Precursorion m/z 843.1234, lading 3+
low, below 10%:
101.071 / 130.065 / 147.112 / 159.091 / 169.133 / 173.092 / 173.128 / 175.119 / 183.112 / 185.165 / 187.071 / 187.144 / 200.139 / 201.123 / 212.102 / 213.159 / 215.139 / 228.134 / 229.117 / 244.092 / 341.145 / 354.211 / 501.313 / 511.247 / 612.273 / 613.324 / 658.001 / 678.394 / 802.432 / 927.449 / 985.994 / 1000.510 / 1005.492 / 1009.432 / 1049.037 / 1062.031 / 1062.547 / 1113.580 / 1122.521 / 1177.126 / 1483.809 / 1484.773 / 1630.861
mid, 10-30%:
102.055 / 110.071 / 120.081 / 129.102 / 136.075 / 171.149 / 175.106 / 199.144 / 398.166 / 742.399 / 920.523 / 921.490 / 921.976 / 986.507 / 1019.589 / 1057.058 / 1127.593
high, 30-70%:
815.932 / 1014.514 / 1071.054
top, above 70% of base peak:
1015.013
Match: KGPAPLNLEVPTHEFPNEGLLVVG
Posterior probability: 0.99
PTMs: none | Error: +0.1 ppm | Matched intensity: 74% | Source protein: Cytochrome b-c1 complex subunit Rieske, mitochondrial (RFeSP, Q9VQ29)
Fragment assignments: 175.106 [y2] | 354.211 [b4] | 678.394 [b7] | 920.523 [b9] | 1019.589 [b10] | 1483.809 [b14] | 742.399 [b14^2] | 1630.861 [b15] | 815.932 [b15^2] | 921.490 [b17^2] | 985.994 [b18^2] | 1014.514 [b19^2] | 1071.054 [b20^2] | 1127.593 [b21^2] | 1177.126 [b22^2] | 1005.492 [b19-H2O^2] | 1062.031 [b20-H2O^2] | 1062.547 [b20-NH3^2] | 171.149 [internal-VV-CO] | 185.165 [internal-LV-CO] | 187.071 [internal-EG] | 199.144 [internal-VV] | 200.139 [internal-LN-CO] | 201.123 [internal-EV-CO] | 212.102 [internal-PN] | 213.159 [internal-LV] | 228.134 [internal-LN] | 229.117 [internal-EV] | 244.092 [internal-NE] | 341.145 [internal-PNE] | 398.166 [internal-PNEG] | 511.247 [internal-PNEGL] | 612.273 [internal-PTHEF] | 102.055 [imm(E)] | 110.071 [imm(H)] | 120.081 [imm(F)] | 1015.013 [b19^2 M+1]

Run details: organism=Drosophila melanogaster. Protein digestion was performed with trypsin. For these measurements the instrument was Q Exactive and fragmentation was done by HCD.